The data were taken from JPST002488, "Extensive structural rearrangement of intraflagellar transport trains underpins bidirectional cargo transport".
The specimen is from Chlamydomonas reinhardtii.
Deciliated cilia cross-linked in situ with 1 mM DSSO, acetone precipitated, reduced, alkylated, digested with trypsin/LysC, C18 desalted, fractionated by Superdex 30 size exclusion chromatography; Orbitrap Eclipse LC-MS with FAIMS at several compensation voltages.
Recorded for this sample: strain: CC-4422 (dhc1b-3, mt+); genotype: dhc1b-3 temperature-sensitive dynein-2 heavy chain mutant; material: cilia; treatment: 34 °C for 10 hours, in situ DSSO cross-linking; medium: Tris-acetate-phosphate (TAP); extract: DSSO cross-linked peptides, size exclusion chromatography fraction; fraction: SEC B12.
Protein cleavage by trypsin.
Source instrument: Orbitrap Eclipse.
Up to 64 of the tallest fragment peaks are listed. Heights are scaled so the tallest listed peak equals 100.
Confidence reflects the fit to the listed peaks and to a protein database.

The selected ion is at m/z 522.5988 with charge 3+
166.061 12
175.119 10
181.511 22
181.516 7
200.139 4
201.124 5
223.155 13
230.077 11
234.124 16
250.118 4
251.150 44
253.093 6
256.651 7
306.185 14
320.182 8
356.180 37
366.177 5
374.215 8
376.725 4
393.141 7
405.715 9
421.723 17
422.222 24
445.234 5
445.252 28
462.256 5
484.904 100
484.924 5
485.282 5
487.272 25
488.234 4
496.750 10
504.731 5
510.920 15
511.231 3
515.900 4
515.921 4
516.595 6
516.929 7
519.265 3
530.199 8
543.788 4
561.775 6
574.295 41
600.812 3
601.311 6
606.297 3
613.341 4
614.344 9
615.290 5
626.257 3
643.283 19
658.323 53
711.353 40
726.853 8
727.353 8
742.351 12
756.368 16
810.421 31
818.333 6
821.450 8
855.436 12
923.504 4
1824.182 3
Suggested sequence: LHDNYIVHEAAQR
Estimated probability: 0.99
Modifications: none; Share of listed intensity explained: 67%; Bond coverage: 11 of 12; From protein: Cryptochrome DASH (CHLRE_02g078939v5, A0A2K3E0E6); Position in protein: 71-83; Observed mass: 1564.775 Da; Residues the ladder does not order: A11-Q12
Peak labels:
166.061 12 none
175.119 10 y1
181.511 22 none
181.516 7 none
200.139 4 none
201.124 5 none
223.155 13 a2
230.077 11 int(DN)
234.124 16 none
250.118 4 none
251.150 44 b2
253.093 6 int(HD)
256.651 7 none
306.185 14 none
320.182 8 none
356.180 37 y6++
366.177 5 b3
374.215 8 y3
376.725 4 none
393.141 7 int(DNY)
405.715 9 y7++
421.723 17 none
422.222 24 none
445.234 5 none
445.252 28 y4
462.256 5 y8++
484.904 100 y12+++
484.924 5 none
485.282 5 none
487.272 25 none
488.234 4 b8-NH3++
496.750 10 b8++
504.731 5 none
510.920 15 none
511.231 3 none
515.900 4 none
515.921 4 none
516.595 6 precursor-H2O+++
516.929 7 precursor-H2O+++ isotope
519.265 3 none
530.199 8 int(HDNY)
543.788 4 y9++
561.775 6 none
574.295 41 y5
600.812 3 y10++
601.311 6 none
606.297 3 none
613.341 4 none
614.344 9 none
615.290 5 a5
626.257 3 b5-NH3
643.283 19 b5
658.323 53 y11++
711.353 40 y6
726.853 8 y12++
727.353 8 y12++ isotope
742.351 12 none
756.368 16 b6
810.421 31 y7
818.333 6 none
821.450 8 none
855.436 12 b7
923.504 4 y8
1824.182 3 none